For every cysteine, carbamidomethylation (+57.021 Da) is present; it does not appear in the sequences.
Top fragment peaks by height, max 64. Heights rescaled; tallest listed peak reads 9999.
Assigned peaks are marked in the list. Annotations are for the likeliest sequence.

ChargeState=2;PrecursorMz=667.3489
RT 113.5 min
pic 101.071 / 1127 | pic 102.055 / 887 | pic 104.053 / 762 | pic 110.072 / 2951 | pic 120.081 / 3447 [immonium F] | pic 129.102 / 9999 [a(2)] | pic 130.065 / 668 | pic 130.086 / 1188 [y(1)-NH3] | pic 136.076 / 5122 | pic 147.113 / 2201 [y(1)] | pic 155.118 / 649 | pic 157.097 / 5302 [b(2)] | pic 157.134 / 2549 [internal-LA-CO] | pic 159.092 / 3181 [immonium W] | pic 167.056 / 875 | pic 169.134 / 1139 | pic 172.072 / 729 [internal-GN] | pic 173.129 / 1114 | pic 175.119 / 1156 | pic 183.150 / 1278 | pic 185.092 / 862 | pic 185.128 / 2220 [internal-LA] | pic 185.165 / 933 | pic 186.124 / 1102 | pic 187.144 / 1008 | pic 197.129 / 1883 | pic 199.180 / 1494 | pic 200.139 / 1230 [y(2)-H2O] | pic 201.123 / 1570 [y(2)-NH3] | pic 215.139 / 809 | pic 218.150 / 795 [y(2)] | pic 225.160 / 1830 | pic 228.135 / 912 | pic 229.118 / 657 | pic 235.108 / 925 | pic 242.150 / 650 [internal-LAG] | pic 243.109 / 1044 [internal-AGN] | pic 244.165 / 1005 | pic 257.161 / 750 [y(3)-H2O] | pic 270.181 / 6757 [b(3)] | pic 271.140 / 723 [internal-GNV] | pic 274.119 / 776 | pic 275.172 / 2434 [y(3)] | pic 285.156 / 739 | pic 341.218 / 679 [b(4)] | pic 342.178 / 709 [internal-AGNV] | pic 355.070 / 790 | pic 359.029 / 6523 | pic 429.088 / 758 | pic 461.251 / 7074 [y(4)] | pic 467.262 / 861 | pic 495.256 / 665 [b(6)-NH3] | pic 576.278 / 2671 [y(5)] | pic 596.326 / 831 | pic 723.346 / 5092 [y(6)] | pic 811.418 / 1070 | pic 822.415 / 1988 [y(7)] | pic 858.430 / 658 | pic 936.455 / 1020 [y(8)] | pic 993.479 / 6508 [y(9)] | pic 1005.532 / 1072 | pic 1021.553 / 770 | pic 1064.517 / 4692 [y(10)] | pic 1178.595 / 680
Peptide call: GVLAGNVFDWGAK [0.99]
Error: +0.5 ppm | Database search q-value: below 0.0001 | Protein match: 4'-phosphopantetheine phosphatase (pank4, A0A8C4IEZ1) | Residues: 558-570 | Organism: Dicentrarchus labrax | Neutral mass: 1332.683 Da | Residues whose order the peaks leave open: G1-V2

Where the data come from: Source organism: Dicentrarchus labrax. Conditions of this sample: material: liver; time: 85 days of feeding. Enzymatic digestion was performed using trypsin. The instrument was Q Exactive.